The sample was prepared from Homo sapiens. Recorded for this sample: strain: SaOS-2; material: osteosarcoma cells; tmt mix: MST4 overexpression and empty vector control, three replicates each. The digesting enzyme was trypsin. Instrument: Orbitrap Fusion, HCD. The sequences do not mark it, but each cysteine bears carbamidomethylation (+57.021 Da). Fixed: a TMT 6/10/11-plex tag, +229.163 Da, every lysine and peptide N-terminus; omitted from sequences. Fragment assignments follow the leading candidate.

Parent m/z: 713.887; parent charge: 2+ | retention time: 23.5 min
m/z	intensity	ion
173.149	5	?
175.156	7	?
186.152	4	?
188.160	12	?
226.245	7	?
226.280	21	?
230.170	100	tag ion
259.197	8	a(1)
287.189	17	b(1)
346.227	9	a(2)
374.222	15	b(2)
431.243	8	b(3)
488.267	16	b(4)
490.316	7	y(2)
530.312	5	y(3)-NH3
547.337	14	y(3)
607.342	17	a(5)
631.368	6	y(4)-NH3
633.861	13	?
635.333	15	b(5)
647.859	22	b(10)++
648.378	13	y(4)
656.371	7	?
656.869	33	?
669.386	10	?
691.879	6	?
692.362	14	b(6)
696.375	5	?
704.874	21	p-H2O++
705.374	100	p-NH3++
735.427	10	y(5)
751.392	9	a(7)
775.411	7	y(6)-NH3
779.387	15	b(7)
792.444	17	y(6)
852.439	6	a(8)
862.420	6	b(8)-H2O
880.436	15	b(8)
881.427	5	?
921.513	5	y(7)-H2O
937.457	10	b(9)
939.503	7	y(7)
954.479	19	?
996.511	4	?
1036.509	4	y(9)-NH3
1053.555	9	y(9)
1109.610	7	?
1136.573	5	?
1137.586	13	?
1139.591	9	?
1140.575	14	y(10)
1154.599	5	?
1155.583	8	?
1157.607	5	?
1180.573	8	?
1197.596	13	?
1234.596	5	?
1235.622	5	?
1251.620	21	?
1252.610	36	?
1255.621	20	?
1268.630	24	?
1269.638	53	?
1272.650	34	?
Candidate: GSGGFGSTGKN, very high, 99%
Share of listed intensity explained: 56% | Cleavages seen: 10 of 10 | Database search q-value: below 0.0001 | Protein: Deoxyuridine 5'-triphosphate nucleotidohydrolase, mitochondrial (DUT, P33316) | Species: Homo sapiens | Observed mass: 1425.759 Da